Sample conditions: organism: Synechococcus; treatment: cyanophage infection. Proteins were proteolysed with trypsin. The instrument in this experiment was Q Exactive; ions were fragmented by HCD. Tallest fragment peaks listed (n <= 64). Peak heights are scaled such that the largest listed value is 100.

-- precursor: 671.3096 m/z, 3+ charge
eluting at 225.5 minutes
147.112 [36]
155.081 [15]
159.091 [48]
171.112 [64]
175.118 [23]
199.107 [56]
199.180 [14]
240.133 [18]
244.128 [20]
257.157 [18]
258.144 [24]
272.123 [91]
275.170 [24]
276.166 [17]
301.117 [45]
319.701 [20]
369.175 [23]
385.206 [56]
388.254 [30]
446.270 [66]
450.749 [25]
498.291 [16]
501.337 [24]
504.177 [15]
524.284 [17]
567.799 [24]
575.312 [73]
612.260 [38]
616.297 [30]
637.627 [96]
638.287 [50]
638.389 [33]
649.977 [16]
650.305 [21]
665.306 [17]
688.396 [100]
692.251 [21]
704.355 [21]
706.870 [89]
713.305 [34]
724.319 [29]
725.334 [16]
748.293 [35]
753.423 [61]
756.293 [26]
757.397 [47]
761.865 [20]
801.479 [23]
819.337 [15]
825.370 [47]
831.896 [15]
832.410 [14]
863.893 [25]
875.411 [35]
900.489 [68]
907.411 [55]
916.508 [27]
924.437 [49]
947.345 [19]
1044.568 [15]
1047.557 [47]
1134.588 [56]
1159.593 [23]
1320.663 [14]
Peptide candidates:
* TPSGM(ox)DSWSFFDHLLQK | secure
Precursor mass error: -3.8 ppm
Bond coverage: 15 of 16
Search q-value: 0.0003
Annotation: {"y1": 147.112, "immonium W": 159.091, "a2": 171.112, "b2": 199.107, "a3": 258.144, "y2": 275.170, "y5(2+)": 319.701, "y3": 388.254, "y7(2+)": 450.749, "y4": 501.337, "int PSGM(ox)D": 504.177, "y8(2+)": 524.284, "y9(2+)": 567.799, "y16(3+)": 637.627, "y5": 638.389, "prec-CH4SO(3+)": 649.977, "prec-H2O(3+)": 665.306, "b7": 692.251, "y11(2+)": 704.355, "y6": 753.423, "b13(2+)": 756.293, "y12(2+)": 761.865, "y14-CH4SO(2+)": 831.896, "y14(2+)": 863.893, "y15-CH4SO(2+)": 875.411, "y7": 900.489, "y15(2+)": 907.411, "b9-H2O": 947.345, "y8": 1047.557, "y9": 1134.588, "y10": 1320.663}